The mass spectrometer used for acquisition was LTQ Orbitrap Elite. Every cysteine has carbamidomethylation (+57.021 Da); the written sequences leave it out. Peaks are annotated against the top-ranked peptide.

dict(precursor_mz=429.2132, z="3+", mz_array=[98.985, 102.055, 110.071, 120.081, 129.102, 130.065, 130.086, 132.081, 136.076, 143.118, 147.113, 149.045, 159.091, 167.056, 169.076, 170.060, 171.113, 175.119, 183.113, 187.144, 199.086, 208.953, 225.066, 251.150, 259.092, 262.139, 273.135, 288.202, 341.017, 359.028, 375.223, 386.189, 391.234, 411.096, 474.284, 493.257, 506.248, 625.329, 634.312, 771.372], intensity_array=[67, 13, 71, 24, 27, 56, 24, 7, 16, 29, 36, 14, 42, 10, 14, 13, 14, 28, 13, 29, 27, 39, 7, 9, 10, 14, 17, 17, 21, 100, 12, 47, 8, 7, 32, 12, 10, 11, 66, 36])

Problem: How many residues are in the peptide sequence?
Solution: 9 residues in total.

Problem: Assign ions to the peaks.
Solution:
  175.119 y1+ +R
  288.202 y2+ +I
  474.284 y3+ +W
  634.312 y4+ +C
  771.372 y5+ +H
  386.189 y5++
  493.257 y7++ +TI
  273.135 a2+
  110.071 imm(H)
  159.091 imm(W)

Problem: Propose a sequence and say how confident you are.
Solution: NWTIHCWIR
Confidence: confident